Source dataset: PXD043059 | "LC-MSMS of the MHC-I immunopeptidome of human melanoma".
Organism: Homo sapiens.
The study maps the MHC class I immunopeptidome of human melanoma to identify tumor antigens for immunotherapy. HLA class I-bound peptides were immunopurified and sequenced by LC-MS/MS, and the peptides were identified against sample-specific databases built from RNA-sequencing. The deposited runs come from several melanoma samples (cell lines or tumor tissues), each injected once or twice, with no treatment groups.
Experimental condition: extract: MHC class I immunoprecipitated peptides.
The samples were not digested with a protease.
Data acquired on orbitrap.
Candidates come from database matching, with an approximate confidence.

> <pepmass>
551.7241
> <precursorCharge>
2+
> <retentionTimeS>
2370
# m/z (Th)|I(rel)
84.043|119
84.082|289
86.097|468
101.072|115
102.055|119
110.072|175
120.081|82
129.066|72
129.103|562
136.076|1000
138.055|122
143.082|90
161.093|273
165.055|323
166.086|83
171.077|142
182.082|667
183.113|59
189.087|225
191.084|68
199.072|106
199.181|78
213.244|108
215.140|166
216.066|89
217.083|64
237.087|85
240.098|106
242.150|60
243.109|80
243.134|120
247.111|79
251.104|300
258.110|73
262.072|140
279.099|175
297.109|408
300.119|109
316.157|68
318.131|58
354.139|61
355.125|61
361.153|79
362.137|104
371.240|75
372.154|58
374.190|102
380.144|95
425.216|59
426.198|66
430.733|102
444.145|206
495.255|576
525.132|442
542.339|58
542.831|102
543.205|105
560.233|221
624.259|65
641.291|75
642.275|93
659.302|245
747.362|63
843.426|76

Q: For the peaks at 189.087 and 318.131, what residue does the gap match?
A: The distance between the peaks is 129.044, which fits the residue mass of glutamate (E), 129.043.

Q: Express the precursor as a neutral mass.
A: 1101.434 Da; that is (m/z − 1.00728) times 2.

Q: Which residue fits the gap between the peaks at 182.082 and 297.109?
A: Gap of 115.027 observed, consistent with residue mass 115.027 for aspartate (D).

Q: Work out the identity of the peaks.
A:
y1 +Y	182.082
y2 +D	297.109
y3 +M(ox)	444.145
b2 +TS	189.087
b3 +E	318.131
b5 +QN	560.233
b6 +V	659.302
y2-H2O	279.099
y3-CH4SO	380.144
b2-H2O	171.077
b3-H2O	300.119
b6-H2O	641.291
b6-NH3	642.275
a2	161.093
int(NVM(ox))	361.153
int(VM(ox)D)	362.137
int(EQN)	372.154
immonium Q	101.072
immonium E	102.055
immonium Y	136.076

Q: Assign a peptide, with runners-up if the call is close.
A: TSEQNVM(ox)DY
ID confidence: confident, 99%

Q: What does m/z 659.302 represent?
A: m/z 659.302: b6, the first 6 residues (TSEQNV), charge 1+.

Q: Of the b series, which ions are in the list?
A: b2, b3, b5 and b6.

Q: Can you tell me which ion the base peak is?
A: The m/z 136.076 peak is immonium Y, meaning the immonium ion of tyrosine.